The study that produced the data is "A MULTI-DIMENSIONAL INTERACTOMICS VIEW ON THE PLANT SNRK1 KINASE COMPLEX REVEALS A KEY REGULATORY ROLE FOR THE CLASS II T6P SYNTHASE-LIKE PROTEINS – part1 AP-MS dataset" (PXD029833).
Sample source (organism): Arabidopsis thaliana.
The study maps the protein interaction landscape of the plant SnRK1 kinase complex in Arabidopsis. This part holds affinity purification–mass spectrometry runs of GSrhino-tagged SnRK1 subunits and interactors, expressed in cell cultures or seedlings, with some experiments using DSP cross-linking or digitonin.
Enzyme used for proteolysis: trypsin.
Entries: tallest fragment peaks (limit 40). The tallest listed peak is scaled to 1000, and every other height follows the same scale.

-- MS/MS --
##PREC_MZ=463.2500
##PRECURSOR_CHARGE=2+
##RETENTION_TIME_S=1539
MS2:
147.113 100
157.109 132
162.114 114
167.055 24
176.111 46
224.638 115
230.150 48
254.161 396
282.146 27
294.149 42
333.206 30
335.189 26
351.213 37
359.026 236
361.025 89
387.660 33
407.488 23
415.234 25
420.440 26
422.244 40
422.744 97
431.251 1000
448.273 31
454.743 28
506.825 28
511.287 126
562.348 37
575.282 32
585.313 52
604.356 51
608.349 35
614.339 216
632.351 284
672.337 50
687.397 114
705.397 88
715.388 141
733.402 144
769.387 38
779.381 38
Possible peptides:
* RPPPPSM[+15.9949]K - 99%
PTMs: oxidation on M7; Formula: C40H68N12O11S; Theoretical neutral mass: 924.4851 Da; Error: +0.4 ppm; Explained intensity: 69%; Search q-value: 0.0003; Observed mass: 924.485 Da
Matched peaks: 147.113 [y1], 224.638 [b4++], 230.150 [y2-CH4SO], 254.161 [b2], 282.146 [int. PPS], 294.149 [y2], 333.206 [b3-H2O], 351.213 [b3], 431.251 [precursor-CH4SO++], 448.273 [b4], 454.743 [precursor-NH3++], 511.287 [y5-CH4SO], 575.282 [y5], 604.356 [a6], 614.339 [b6-H2O], 632.351 [b6], 672.337 [y6], 705.397 [y7-CH4SO], 715.388 [b7-CH4SO], 769.387 [y7], 779.381 [b7]